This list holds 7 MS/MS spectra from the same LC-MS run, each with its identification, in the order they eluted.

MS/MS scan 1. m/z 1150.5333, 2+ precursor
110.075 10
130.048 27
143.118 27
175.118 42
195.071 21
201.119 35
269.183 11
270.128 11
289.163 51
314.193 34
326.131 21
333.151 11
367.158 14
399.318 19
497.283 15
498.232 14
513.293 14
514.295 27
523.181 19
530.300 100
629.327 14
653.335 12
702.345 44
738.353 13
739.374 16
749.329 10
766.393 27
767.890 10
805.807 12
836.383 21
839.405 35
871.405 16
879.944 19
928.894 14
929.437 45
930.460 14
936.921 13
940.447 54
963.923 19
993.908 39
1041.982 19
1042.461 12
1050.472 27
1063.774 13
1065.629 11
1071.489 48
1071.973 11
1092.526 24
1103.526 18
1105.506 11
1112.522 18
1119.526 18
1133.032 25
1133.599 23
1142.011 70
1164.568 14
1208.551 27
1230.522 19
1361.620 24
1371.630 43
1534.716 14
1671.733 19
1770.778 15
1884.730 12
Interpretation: SLLNNSHYYHMTHGDLQNR
Match probability: 0.99
Modifications: none; Order not fixed by the main ion series: S1-L2, N5-S6, G14-D15, L16-Q17
Labelled peaks:
110.075 10 ?
130.048 27 ?
143.118 27 ?
175.118 42 y1
195.071 21 ?
201.119 35 b2
269.183 11 ?
270.128 11 ?
289.163 51 y2
314.193 34 ?
326.131 21 ?
333.151 11 ?
367.158 14 ?
399.318 19 ?
497.283 15 ?
498.232 14 ?
513.293 14 y4-NH3
514.295 27 ?
523.181 19 ?
530.300 100 y4
629.327 14 b6
653.335 12 ?
702.345 44 y6
738.353 13 ?
739.374 16 ?
749.329 10 b7-NH3
766.393 27 b7
767.890 10 ?
805.807 12 ?
836.383 21 y13 2+
839.405 35 y7
871.405 16 y14-NH3 2+
879.944 19 ?
928.894 14 ?
929.437 45 b8
930.460 14 ?
936.921 13 y15 2+
940.447 54 y8
963.923 19 ?
993.908 39 y16 2+
1041.982 19 y17-NH3 2+
1042.461 12 ?
1050.472 27 y17 2+
1063.774 13 ?
1065.629 11 ?
1071.489 48 y9
1071.973 11 ?
1092.526 24 b9
1103.526 18 ?
1105.506 11 ?
1112.522 18 ?
1119.526 18 ?
1133.032 25 ?
1133.599 23 ?
1142.011 70 parent-NH3 2+
1164.568 14 ?
1208.551 27 y10
1230.522 19 ?
1361.620 24 ?
1371.630 43 y11
1534.716 14 y12
1671.733 19 y13
1770.778 15 b15
1884.730 12 ?

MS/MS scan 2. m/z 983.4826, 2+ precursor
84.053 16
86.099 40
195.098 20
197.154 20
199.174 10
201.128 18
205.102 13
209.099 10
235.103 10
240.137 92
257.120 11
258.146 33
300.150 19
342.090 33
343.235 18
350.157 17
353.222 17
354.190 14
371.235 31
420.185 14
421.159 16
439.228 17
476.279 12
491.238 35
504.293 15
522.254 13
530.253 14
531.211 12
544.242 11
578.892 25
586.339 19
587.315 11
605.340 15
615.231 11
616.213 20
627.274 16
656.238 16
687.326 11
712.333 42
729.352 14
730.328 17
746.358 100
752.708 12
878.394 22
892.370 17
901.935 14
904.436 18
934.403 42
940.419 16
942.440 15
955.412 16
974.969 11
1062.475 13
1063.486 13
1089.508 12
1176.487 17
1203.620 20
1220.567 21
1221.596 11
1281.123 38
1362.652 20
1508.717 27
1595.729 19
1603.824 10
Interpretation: EKISFGEIQGMPSAANMR
Match probability: 0.90
Modifications: none; Order not fixed by the main ion series: E1-K2, G6-I8, G10-M11, P12-A14, A15-R18
Labelled peaks:
84.053 16 ?
86.099 40 ?
195.098 20 ?
197.154 20 ?
199.174 10 ?
201.128 18 ?
205.102 13 ?
209.099 10 ?
235.103 10 ?
240.137 92 b2-H2O
257.120 11 AAN internal
258.146 33 b2
300.150 19 GEI internal
342.090 33 ?
343.235 18 a3
350.157 17 ?
353.222 17 b3-H2O
354.190 14 b3-NH3
371.235 31 b3
420.185 14 ?
421.159 16 ?
439.228 17 ?
476.279 12 KISF internal
491.238 35 y4
504.293 15 ?
522.254 13 ?
530.253 14 ?
531.211 12 ?
544.242 11 ?
578.892 25 ?
586.339 19 ?
587.315 11 b5-H2O
605.340 15 b5
615.231 11 ?
616.213 20 ?
627.274 16 ?
656.238 16 ?
687.326 11 ?
712.333 42 ?
729.352 14 y7-NH3
730.328 17 ?
746.358 100 y7
752.708 12 ?
878.394 22 ?
892.370 17 ?
901.935 14 ?
904.436 18 ?
934.403 42 y9
940.419 16 ?
942.440 15 ?
955.412 16 ?
974.969 11 parent-NH3 2+
1062.475 13 y10
1063.486 13 y10 isotope
1089.508 12 ?
1176.487 17 ?
1203.620 20 ?
1220.567 21 b11
1221.596 11 ?
1281.123 38 ?
1362.652 20 ?
1508.717 27 y14
1595.729 19 y15
1603.824 10 ?

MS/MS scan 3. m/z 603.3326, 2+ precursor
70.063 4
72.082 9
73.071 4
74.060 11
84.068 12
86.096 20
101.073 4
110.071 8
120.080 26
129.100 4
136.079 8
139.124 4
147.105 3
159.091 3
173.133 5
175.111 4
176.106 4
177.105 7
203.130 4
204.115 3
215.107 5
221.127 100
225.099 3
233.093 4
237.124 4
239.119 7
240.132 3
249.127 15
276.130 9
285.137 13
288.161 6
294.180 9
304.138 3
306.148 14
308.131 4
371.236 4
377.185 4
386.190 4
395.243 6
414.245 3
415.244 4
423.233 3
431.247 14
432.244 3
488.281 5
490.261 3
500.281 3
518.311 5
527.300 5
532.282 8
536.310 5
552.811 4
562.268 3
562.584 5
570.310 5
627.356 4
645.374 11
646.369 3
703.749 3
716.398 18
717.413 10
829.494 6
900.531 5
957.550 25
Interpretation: TFGALALTHFK
Match probability: 0.99
Modifications: none; Order not fixed by the main ion series: F10-K11
Labelled peaks:
70.063 4 ?
72.082 9 ?
73.071 4 ?
74.060 11 a1
84.068 12 ?
86.096 20 imm(L/I)
101.073 4 ?
110.071 8 imm(H)
120.080 26 imm(F)
129.100 4 y1-H2O
136.079 8 ?
139.124 4 ?
147.105 3 ?
159.091 3 ?
173.133 5 ?
175.111 4 ?
176.106 4 ?
177.105 7 ?
203.130 4 ?
204.115 3 ?
215.107 5 ?
221.127 100 a2
225.099 3 ?
233.093 4 ?
237.124 4 ?
239.119 7 ?
240.132 3 ?
249.127 15 b2
276.130 9 FGA internal
285.137 13 HF internal
288.161 6 ?
294.180 9 y2
304.138 3 ?
306.148 14 b3
308.131 4 ?
371.236 4 ?
377.185 4 b4
386.190 4 ?
395.243 6 ?
414.245 3 ?
415.244 4 y7 2+
423.233 3 ALTH internal
431.247 14 y3
432.244 3 y3 isotope
488.281 5 ?
490.261 3 b5
500.281 3 ?
518.311 5 ?
527.300 5 ?
532.282 8 y4
536.310 5 ?
552.811 4 y10 2+
562.268 3 ?
562.584 5 ?
570.310 5 ?
627.356 4 y5-H2O
645.374 11 y5
646.369 3 y5 isotope
703.749 3 ?
716.398 18 y6
717.413 10 y6 isotope
829.494 6 y7
900.531 5 y8
957.550 25 y9

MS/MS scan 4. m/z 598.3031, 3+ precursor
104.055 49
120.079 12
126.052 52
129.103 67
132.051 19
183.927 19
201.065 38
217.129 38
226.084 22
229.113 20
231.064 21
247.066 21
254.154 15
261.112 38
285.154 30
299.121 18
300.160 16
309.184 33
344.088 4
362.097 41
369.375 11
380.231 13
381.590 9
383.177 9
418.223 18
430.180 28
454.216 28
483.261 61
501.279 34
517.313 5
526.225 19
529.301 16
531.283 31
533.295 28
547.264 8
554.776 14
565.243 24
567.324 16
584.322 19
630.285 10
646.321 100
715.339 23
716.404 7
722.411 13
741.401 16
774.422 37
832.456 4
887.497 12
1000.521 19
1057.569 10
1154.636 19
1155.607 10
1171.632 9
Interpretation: MDDLFNGIIKDLNER
Match probability: 0.99
Modifications: none; Order not fixed by the main ion series: M1-D2, L4-F5, G7-I8, L12-R15
Labelled peaks:
104.055 49 imm(M)
120.079 12 imm(F)
126.052 52 ?
129.103 67 ?
132.051 19 ?
183.927 19 ?
201.065 38 ?
217.129 38 ?
226.084 22 ?
229.113 20 ?
231.064 21 ?
247.066 21 b2
254.154 15 ?
261.112 38 ?
285.154 30 NGI internal
299.121 18 ?
300.160 16 ?
309.184 33 ?
344.088 4 b3-H2O
362.097 41 b3
369.375 11 ?
380.231 13 ?
381.590 9 ?
383.177 9 ?
418.223 18 ?
430.180 28 ?
454.216 28 ?
483.261 61 ?
501.279 34 ?
517.313 5 ?
526.225 19 ?
529.301 16 y9 2+
531.283 31 y4
533.295 28 ?
547.264 8 ?
554.776 14 ?
565.243 24 ?
567.324 16 ?
584.322 19 ?
630.285 10 ?
646.321 100 y5
715.339 23 ?
716.404 7 y12 2+
722.411 13 ?
741.401 16 ?
774.422 37 y6
832.456 4 ?
887.497 12 y7
1000.521 19 ?
1057.569 10 y9
1154.636 19 y10-NH3
1155.607 10 ?
1171.632 9 y10

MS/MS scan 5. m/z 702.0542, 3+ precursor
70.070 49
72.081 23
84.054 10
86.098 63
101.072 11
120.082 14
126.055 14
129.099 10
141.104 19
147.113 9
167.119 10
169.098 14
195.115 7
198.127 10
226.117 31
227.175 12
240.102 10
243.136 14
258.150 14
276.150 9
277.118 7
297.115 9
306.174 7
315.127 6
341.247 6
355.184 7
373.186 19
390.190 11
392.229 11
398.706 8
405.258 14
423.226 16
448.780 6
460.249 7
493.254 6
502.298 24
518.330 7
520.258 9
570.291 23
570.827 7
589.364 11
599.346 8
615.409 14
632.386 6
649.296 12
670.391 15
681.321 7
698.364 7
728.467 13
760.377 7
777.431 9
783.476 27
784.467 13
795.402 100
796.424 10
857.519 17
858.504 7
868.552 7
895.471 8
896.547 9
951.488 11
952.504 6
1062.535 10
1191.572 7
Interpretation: APPPPPILLEQGVPQFFEK
Match probability: 0.99
Modifications: none; Order not fixed by the main ion series: A1-P2, P6-I7, E10-Q11, G12-V13
Labelled peaks:
70.070 49 ?
72.081 23 imm(V)
84.054 10 ?
86.098 63 imm(L/I)
101.072 11 imm(Q)
120.082 14 imm(F)
126.055 14 ?
129.099 10 y1-H2O
141.104 19 a2
147.113 9 y1
167.119 10 PP-CO internal
169.098 14 b2
195.115 7 PP internal
198.127 10 PQ-CO internal
226.117 31 PQ internal
227.175 12 IL internal
240.102 10 ?
243.136 14 LE internal
258.150 14 y2-H2O
276.150 9 y2
277.118 7 FE internal
297.115 9 EQG-H2O internal
306.174 7 ?
315.127 6 EQG internal
341.247 6 ?
355.184 7 ?
373.186 19 PQF internal
390.190 11 ?
392.229 11 ?
398.706 8 ?
405.258 14 ?
423.226 16 y3
448.780 6 ?
460.249 7 b5
493.254 6 ?
502.298 24 PPPPI internal
518.330 7 PPPIL internal
520.258 9 PQFF internal
570.291 23 y4
570.827 7 ?
589.364 11 ?
599.346 8 PPPPPI internal
615.409 14 ?
632.386 6 ?
649.296 12 PQFFE internal
670.391 15 b7
681.321 7 y5-NH3
698.364 7 y5
728.467 13 ?
760.377 7 ?
777.431 9 ?
783.476 27 b8
784.467 13 b8 isotope
795.402 100 y6
796.424 10 ?
857.519 17 ?
858.504 7 ?
868.552 7 a9
895.471 8 ?
896.547 9 b9
951.488 11 y8
952.504 6 y8 isotope
1062.535 10 y9-NH3
1191.572 7 y10-NH3

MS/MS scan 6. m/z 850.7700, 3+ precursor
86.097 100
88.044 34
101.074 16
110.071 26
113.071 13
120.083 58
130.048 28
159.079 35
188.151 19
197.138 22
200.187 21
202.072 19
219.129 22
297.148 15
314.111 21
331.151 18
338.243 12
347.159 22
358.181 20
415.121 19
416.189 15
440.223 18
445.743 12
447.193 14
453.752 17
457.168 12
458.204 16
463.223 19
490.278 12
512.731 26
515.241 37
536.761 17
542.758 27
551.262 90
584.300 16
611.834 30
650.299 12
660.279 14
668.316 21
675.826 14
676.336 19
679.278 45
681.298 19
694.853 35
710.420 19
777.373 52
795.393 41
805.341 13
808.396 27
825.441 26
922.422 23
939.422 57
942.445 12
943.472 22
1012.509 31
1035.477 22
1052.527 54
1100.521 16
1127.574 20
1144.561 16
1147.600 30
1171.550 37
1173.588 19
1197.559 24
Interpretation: SLHPMTQFSAAITILNSESEFVK
Match probability: 0.90
Modifications: none; Order not fixed by the main ion series: S1-Q7, I12-I14, N16-K23
Labelled peaks:
86.097 100 imm(L/I)
88.044 34 ?
101.074 16 ?
110.071 26 imm(H)
113.071 13 ?
120.083 58 imm(F)
130.048 28 ?
159.079 35 ?
188.151 19 ?
197.138 22 ?
200.187 21 ?
202.072 19 ?
219.129 22 ?
297.148 15 ?
314.111 21 ?
331.151 18 ?
338.243 12 ?
347.159 22 ?
358.181 20 ?
415.121 19 ?
416.189 15 ?
440.223 18 ?
445.743 12 ?
447.193 14 ?
453.752 17 ?
457.168 12 ?
458.204 16 PMTQ internal
463.223 19 b8-NH3 2+
490.278 12 ?
512.731 26 ?
515.241 37 b9 2+
536.761 17 ?
542.758 27 ?
551.262 90 ?
584.300 16 ?
611.834 30 ?
650.299 12 ?
660.279 14 ?
668.316 21 ?
675.826 14 ?
676.336 19 ?
679.278 45 ?
681.298 19 ?
694.853 35 ?
710.420 19 ?
777.373 52 b7-H2O
795.393 41 b7
805.341 13 ?
808.396 27 y7-NH3
825.441 26 ?
922.422 23 y8-NH3
939.422 57 y8
942.445 12 b8
943.472 22 ?
1012.509 31 ?
1035.477 22 y9-NH3
1052.527 54 y9
1100.521 16 b10
1127.574 20 ?
1144.561 16 b21-NH3 2+
1147.600 30 y10-H2O
1171.550 37 b11
1173.588 19 ?
1197.559 24 ?

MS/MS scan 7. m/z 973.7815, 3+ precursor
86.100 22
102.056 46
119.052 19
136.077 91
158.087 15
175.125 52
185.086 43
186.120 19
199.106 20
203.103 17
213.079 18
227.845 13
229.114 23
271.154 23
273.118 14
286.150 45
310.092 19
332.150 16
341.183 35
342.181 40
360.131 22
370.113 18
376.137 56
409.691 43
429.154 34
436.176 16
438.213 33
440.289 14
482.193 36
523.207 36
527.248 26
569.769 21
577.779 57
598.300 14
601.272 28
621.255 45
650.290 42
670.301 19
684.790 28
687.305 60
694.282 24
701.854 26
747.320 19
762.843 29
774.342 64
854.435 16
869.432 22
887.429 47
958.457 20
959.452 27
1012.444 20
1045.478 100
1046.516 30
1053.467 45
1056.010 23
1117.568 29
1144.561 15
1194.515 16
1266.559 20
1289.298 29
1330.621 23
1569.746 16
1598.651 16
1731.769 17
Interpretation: ERYGDFLGDIYTEESVSALSSFYDR
Match probability: 0.90
Modifications: none; Order not fixed by the main ion series: E1-R2, Y3-D5, F6-D9, I10-S15, S21-D24
Labelled peaks:
86.100 22 ?
102.056 46 a1
119.052 19 ?
136.077 91 imm(Y)
158.087 15 y1-NH3
175.125 52 y1
185.086 43 ?
186.120 19 ?
199.106 20 ?
203.103 17 ?
213.079 18 ?
227.845 13 ?
229.114 23 ?
271.154 23 ?
273.118 14 y2-NH3
286.150 45 b2
310.092 19 ?
332.150 16 ?
341.183 35 ?
342.181 40 ?
360.131 22 ?
370.113 18 ?
376.137 56 ?
409.691 43 ?
429.154 34 ?
436.176 16 y3-NH3
438.213 33 ?
440.289 14 ?
482.193 36 ?
523.207 36 YTEE internal
527.248 26 b9 2+
569.769 21 ?
577.779 57 ?
598.300 14 ?
601.272 28 ?
621.255 45 b5
650.290 42 ?
670.301 19 y5-NH3
684.790 28 ?
687.305 60 y5
694.282 24 ?
701.854 26 ?
747.320 19 ?
762.843 29 ?
774.342 64 y6
854.435 16 ?
869.432 22 y7-H2O
887.429 47 y7
958.457 20 y8
959.452 27 ?
1012.444 20 ?
1045.478 100 y9
1046.516 30 ?
1053.467 45 b9
1056.010 23 ?
1117.568 29 ?
1144.561 15 y10
1194.515 16 ?
1266.559 20 ?
1289.298 29 ?
1330.621 23 ?
1569.746 16 ?
1598.651 16 ?
1731.769 17 ?

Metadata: Organism: Apis mellifera. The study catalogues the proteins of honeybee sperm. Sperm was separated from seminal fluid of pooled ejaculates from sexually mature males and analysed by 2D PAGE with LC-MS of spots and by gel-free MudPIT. Semen from mature males pooled, sperm pelleted by repeated centrifugation in Hayes solution; trypsin digestion; MudPIT: strong cation exchange then C18 reverse-phase HPLC on Agilent QTOF; 2D PAGE spots on C18 with Agilent ion trap. Conditions of this sample: material: sperm; time: adult male, 2-3 weeks after emergence; method: MudPIT, strong cation exchange then C18, Agilent QTOF. Digestion: trypsin.